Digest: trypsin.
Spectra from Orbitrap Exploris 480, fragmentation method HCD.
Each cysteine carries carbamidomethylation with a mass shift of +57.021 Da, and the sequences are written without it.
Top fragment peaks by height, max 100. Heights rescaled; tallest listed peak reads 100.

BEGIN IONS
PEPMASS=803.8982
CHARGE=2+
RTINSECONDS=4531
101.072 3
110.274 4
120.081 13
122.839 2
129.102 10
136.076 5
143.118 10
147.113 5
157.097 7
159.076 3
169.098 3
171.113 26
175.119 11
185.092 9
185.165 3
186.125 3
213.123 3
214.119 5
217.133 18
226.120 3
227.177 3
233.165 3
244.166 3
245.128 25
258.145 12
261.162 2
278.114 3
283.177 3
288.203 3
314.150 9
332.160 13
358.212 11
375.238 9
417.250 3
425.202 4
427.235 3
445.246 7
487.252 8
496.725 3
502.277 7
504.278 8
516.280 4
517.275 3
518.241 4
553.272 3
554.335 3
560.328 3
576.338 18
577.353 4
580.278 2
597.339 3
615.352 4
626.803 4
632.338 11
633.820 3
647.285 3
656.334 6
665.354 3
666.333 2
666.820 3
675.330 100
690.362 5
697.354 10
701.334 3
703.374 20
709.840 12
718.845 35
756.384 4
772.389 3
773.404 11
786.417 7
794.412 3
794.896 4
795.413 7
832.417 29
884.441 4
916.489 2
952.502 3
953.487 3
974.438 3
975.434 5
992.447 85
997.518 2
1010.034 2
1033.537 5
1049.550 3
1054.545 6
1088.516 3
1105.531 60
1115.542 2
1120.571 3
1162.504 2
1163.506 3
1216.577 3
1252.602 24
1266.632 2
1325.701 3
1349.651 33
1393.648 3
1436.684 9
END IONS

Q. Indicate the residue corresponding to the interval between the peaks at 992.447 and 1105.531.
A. The gap is 113.084, which matches leucine or isoleucine (L/I), residue mass 113.084.

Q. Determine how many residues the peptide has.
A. Residue count: 14.

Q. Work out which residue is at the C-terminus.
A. R, arginine.

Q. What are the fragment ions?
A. y1 +R 175.119 | y2 +L 288.203 | y3 +S 375.238 | y4 +E 504.278 | y5 +Q 632.338 | y6 +A 703.374 | y7 +E 832.417 | y8 +C 992.447 | y8²⁺ 496.725 | y9 +L 1105.531 | y9²⁺ 553.272 | y10 +F 1252.602 | y10²⁺ 626.803 | y11 +P 1349.651 | y11²⁺ 675.330 | y12 +S 1436.684 | y12²⁺ 718.845 | b2 +VA 171.113 | b3 +S 258.145 | b6 +PFL 615.352 | y3-NH3 358.212 | y4-NH3 487.252 | y8-H2O 974.438 | y11-NH3²⁺ 666.820 | y12-H2O²⁺ 709.840 | b6-H2O 597.339 | a2 143.118 | precursor-H2O²⁺ 794.896 | int. SP-CO 157.097 | int. AS 159.076 | int. SP 185.092 | int. PF-CO 217.133 | int. FL-CO 233.165 | int. PF 245.128 | int. FL 261.162 | int. SPF-H2O 314.150 | int. SPF 332.160 | int. SPFL 445.246 | int. PFLC 518.241 | int. PFLCE 647.285 | Q immonium 101.072 | F immonium 120.081

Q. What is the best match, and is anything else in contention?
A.
1. VASPFLCEAQESLR (99%)